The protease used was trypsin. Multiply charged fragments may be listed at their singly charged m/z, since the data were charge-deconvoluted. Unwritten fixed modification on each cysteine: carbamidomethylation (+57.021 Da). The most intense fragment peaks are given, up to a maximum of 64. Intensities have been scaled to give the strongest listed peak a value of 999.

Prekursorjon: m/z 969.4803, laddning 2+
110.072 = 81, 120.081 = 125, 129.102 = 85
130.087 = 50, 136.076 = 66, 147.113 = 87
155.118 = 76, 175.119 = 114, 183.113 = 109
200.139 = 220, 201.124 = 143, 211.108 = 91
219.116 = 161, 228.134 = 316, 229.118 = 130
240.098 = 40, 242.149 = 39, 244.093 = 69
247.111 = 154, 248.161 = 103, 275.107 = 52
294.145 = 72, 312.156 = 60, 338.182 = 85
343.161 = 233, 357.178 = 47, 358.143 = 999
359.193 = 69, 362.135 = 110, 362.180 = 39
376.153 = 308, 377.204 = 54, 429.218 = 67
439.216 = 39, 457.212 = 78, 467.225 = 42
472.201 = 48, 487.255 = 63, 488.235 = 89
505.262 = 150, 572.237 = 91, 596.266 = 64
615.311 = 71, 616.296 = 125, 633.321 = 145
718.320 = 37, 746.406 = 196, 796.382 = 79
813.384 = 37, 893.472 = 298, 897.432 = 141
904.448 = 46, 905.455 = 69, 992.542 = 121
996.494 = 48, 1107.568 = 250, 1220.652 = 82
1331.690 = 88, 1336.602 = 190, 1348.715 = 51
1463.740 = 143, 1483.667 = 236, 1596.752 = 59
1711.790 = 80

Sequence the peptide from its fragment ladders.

The neutral mass is 1936.946 Da for the 2+ precursor at m/z 969.4803.

We read the y series from the C-terminus, starting from water plus a proton (19.018):
y1 147.113: +128.095 = K
y2 248.161: +101.048 = T
y3 377.204: +129.043 = E
y4 505.262: +128.058 = Q
y5 633.321: +128.059 = Q
y6 746.406: +113.085 = L/I
y7 893.472: +147.066 = F
y8 992.542: +99.070 = V
y9 1107.568: +115.026 = D
y10 1220.652: +113.084 = L/I
y11 1348.715: +128.063 = Q
y12 1463.740: +115.025 = D
What is left from the last y ion to MH+: 474.21 = a gap, left open

b ions, from the N-terminus, starting at a proton (1.007):
b2 229.118: +228.111 = a gap that may be D + L/I, or E + V, or M + P (this step gives no order)
b3 376.153: +147.035 = M(+15.99)

Joining the ladders at b 376.153 and y 1463.740: 99.07 = V

From these steps alone: [228.111 Da]M(+15.99)VDQLDVFLQQETK. L stands for leucine or isoleucine, which have the same mass.

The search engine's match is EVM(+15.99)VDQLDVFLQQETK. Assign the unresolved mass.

EV accounts for the 228.111 gap (calc. 228.111).
The whole peptide comes to 1936.945 Da, against 1936.946 measured.

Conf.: near certain
Fragment matches:
* 147.113 = y_1
* 248.161 = y_2
* 377.204 = y_3
* 505.262 = y_4
* 633.321 = y_5
* 746.406 = y_6
* 893.472 = y_7
* 992.542 = y_8
* 1107.568 = y_9
* 1220.652 = y_10
* 1348.715 = y_11
* 1463.740 = y_12
* 229.118 = b_2
* 376.153 = b_3
* 129.102 = y_1-H2O
* 130.087 = y_1-NH3
* 359.193 = y_3-H2O
* 487.255 = y_4-H2O
* 488.235 = y_4-NH3
* 615.311 = y_5-H2O
* 616.296 = y_5-NH3
* 1331.690 = y_11-NH3
* 211.108 = b_2-H2O
* 312.156 = b_3-CH4SO
* 358.143 = b_3-H2O
* 457.212 = b_4-H2O
* 572.237 = b_5-H2O
* 813.384 = b_7-H2O
* 201.124 = a_2
* 219.116 = internal-VM(+15.99)-CO
* 242.149 = internal-QL
* 244.093 = internal-DQ
* 247.111 = internal-VM(+15.99)
* 343.161 = internal-VDQ
* 357.178 = internal-DQL
* 472.201 = internal-DQLD
* 120.081 = immonium F